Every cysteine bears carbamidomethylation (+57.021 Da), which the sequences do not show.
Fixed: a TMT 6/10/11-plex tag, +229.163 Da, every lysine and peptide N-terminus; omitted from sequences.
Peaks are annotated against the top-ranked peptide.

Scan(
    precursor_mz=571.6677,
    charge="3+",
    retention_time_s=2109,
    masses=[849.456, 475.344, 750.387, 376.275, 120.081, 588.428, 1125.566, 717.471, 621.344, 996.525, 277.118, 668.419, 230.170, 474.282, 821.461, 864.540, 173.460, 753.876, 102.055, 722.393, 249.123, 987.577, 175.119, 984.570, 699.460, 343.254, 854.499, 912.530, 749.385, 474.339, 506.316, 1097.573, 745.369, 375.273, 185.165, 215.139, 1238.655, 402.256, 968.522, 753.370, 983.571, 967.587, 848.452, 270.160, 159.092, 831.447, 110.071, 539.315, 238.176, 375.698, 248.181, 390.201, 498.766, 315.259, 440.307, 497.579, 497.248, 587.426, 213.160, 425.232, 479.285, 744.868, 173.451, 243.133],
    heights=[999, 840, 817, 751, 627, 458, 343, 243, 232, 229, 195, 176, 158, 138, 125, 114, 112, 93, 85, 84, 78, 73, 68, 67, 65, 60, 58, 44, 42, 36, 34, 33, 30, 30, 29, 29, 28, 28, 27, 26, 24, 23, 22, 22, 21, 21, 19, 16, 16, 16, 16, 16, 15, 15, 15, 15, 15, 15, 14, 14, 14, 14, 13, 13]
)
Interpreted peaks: y1 +K 376.275; y2 +V 475.344; y2++ 238.176; y3 +L 588.428; y4 +E 717.471; y5 +F 864.540; b1 +I 343.254; b2 +Y 506.316; b3 +D 621.344; b4 +E 750.387; b5 +V 849.456; b6 +F 996.525; b7 +E 1125.566; b8 +L 1238.655; y4-H2O 699.460; b5-H2O 831.447; a1 315.259; a4 722.393; a5 821.461; a7 1097.573; int(LV-CO) 185.165; int(LV) 213.160; int(EL-CO) 215.139; int(EL) 243.133; int(FE-CO) 249.123; int(FE) 277.118; int(FEL) 390.201; imm(E) 102.055; imm(F) 120.081; cleaved tag 230.170
Peptide candidates:
1) IYDEVFELVK (confidence 99%)
Modifications: only the fixed ones
Formula: C76[13C]8H131N13[15N]2O22
Monoisotopic mass: 1711.9802 Da
Precursor mass error: +0.6 ppm
Bonds covered: 9 of 9
Protein match: Dynein axonemal heavy chain 17 (DNAH17, Q9UFH2)
Position in protein: 460-469

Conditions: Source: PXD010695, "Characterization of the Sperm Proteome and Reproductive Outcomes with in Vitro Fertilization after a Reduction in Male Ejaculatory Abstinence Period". Organism(s): Homo sapiens. Conditions of this sample: material: sperm from semen; clinical group: normal. Peptides were produced with trypsin as the protease. Spectra from Orbitrap Fusion, fragmentation method HCD.